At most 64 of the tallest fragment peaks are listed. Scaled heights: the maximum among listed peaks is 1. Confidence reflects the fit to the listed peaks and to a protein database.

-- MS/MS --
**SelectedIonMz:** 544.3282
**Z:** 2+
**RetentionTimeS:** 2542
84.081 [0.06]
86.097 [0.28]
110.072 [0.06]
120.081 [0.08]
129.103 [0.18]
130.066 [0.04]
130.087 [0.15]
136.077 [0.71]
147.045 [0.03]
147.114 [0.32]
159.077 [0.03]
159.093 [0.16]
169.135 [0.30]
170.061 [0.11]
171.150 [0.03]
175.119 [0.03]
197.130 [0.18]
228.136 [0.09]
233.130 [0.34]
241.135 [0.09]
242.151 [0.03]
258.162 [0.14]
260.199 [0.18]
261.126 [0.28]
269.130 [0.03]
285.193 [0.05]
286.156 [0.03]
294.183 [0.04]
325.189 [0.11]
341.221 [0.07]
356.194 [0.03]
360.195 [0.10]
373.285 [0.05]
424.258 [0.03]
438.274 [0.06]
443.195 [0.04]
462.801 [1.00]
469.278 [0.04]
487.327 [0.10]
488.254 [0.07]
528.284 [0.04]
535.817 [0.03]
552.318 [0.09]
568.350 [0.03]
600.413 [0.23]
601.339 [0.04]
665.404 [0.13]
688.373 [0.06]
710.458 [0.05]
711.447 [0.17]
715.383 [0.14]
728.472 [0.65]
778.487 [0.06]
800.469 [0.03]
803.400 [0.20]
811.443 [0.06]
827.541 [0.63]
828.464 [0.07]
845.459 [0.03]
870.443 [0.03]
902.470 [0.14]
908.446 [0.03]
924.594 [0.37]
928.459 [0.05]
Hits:
* YPVQLNILK (prob. 0.99)
Mods: none
Calculated mass: 1086.6437 Da
Bond coverage: 8 of 8
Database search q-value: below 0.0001
Peak identities: 84.081 [imm(K-NH3)], 86.097 [imm(L/I)], 129.103 [y_1-H2O], 130.087 [y_1-NH3], 136.077 [imm(Y)], 147.114 [y_1], 169.135 [internal PV-CO], 197.130 [internal PV], 228.136 [internal VQ], 233.130 [a_2], 242.151 [internal QL], 260.199 [y_2], 261.126 [b_2], 325.189 [internal PVQ], 341.221 [internal VQL], 356.194 [internal QLN], 360.195 [b_3], 373.285 [y_3], 438.274 [internal PVQL], 462.801 [y_8++], 469.278 [internal QLNI], 487.327 [y_4], 488.254 [b_4], 535.817 [prec-NH3++], 552.318 [internal PVQLN], 600.413 [y_5], 601.339 [b_5], 665.404 [internal PVQLNI], 711.447 [y_6-NH3], 715.383 [b_6], 728.472 [y_6], 800.469 [a_7], 811.443 [b_7-NH3], 827.541 [y_7], 828.464 [b_7], 924.594 [y_8]

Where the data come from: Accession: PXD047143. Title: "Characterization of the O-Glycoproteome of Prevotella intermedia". The material is from Prevotella intermedia ATCC 25611 = DSM 20706. The sample: strain: ATCC 25611. Digestion enzyme: trypsin. The experiment used Orbitrap Fusion Lumos as its mass spectrometer.